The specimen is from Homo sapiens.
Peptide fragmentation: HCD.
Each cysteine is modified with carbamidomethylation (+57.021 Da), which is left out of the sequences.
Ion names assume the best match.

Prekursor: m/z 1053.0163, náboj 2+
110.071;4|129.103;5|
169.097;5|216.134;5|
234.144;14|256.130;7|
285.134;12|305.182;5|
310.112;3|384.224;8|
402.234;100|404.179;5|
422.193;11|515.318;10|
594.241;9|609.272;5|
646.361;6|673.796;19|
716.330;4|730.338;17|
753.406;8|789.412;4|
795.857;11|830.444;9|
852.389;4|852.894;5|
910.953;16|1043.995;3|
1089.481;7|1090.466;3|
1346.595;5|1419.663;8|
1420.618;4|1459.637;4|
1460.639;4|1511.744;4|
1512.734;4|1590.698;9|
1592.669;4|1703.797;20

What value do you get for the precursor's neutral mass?
The expression (m/z − 1.00728) × 2 evaluates to 2104.018 Da.

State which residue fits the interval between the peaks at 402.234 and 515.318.
The peaks are 113.084 apart, matching leucine or isoleucine (L/I) with residue mass 113.084.

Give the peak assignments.
234.144 [y2 +SK]; 305.182 [y3 +A]; 402.234 [y4 +P]; 515.318 [y5 +I]; 646.361 [y6 +M]; 910.953 [y18^2+]; 285.134 [b2 +FH]; 422.193 [b3 +H]; 594.241 [b5 +GD]; 1089.481 [b11]; 609.272 [b12^2+ +Q]; 1346.595 [b13 +E]; 673.796 [b13^2+]; 730.338 [b14^2+ +I]; 1590.698 [b15 +M]; 795.857 [b15^2+]; 1703.797 [b16 +I]; 852.389 [b16^2+]; 129.103 [y1-H2O]; 216.134 [y2-H2O]; 384.224 [y4-H2O]; 404.179 [b3-H2O]; 1043.995 [p-H2O^2+]; 169.097 [int. PA]; 256.130 [int. PAS]; 310.112 [int. HGD]; 110.071 [imm H]; 852.894 [b16^2+ iso1]

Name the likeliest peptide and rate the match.
FHHGDGPGNAVQEIMIPASK, almost certain

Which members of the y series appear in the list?
y2, y3, y4, y5, y6 and y18.